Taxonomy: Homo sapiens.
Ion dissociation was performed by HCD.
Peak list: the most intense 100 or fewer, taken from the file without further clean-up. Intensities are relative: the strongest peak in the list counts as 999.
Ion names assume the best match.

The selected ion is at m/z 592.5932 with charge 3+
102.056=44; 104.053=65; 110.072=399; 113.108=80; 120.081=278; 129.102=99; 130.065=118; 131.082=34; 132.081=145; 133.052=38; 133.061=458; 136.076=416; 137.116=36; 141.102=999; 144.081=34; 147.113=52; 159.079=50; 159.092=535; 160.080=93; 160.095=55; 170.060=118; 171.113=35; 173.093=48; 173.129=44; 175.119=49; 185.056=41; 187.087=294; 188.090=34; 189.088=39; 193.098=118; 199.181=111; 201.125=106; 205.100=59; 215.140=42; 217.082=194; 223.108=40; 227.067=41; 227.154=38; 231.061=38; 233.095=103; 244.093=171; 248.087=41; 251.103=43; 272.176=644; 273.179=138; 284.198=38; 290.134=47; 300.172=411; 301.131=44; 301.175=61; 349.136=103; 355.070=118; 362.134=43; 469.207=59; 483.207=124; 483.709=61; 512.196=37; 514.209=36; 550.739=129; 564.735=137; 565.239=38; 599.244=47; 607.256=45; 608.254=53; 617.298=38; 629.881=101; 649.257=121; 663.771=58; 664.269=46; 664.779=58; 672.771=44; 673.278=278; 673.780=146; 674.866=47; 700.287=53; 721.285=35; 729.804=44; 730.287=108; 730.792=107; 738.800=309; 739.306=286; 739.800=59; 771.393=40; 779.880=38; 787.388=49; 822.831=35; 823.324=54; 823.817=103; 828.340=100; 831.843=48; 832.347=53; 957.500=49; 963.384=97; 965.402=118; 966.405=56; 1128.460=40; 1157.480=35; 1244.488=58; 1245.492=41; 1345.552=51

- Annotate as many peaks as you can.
  133.061 -> y1+, 349.136 -> y3+, 512.196 -> y4+, 649.257 -> y5+, 963.384 -> y7+, 550.739 -> y8++, 1157.480 -> y9+, 1244.488 -> y10+, 1345.552 -> y11+, 673.278 -> y11++, 738.800 -> y12++, 831.843 -> y13++, 300.172 -> b2+, 244.093 -> y2-H2O+, 664.779 -> y11-NH3++, 729.804 -> y12-H2O++, 730.287 -> y12-NH3++, 822.831 -> y13-H2O++, 823.324 -> y13-NH3++, 272.176 -> a2+, 189.088 -> internal TS, 205.100 -> internal MT-CO, 217.082 -> internal SE, 223.108 -> internal YS-CO, 233.095 -> internal MT, 251.103 -> internal YS, 301.131 -> internal HY, 102.056 -> imm. E, 104.053 -> imm. M, 110.072 -> imm. H, 136.076 -> imm. Y, 159.092 -> imm. W, 160.095 -> imm. W iso1, 273.179 -> a2+ iso1, 301.175 -> b2+ iso1, 673.780 -> y11++ iso1, 730.792 -> y12-NH3++ iso1, 739.306 -> y12++ iso1, 832.347 -> y13++ iso1, 1245.492 -> y10+ iso1

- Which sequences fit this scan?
  LWMTSGHWQHYSEN
Match confidence: almost certain, 99%
Alternatives: -